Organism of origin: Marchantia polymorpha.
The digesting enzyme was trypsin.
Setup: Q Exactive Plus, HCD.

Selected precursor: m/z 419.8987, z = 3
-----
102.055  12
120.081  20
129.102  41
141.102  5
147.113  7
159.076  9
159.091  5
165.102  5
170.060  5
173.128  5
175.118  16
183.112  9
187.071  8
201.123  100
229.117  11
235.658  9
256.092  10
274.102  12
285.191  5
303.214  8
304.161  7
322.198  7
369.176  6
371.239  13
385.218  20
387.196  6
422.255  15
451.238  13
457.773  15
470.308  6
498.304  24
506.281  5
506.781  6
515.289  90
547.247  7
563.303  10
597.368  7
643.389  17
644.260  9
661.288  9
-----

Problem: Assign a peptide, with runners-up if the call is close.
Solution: DLDASIKPDRK
How sure: almost certain, 99%

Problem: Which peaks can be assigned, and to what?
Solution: 129.102 y1-H2O, 147.113 y1, 159.076 int(AS), 187.071 int(DA), 201.123 a2, 229.117 b2, 256.092 int(DAS-H2O), 274.102 int(DAS), 303.214 y2, 322.198 y5++, 422.255 y7++, 457.773 y8++, 506.281 y9-H2O++, 506.781 y9-H2O++ iso1, 515.289 y4, 643.389 y5
Probable second peptide in the scan: LRDIVNNEER [z=3] - 175.118 y1, 304.161 y2, 385.218 b3, 498.304 b4, 547.247 y4, 597.368 b5, 661.288 y5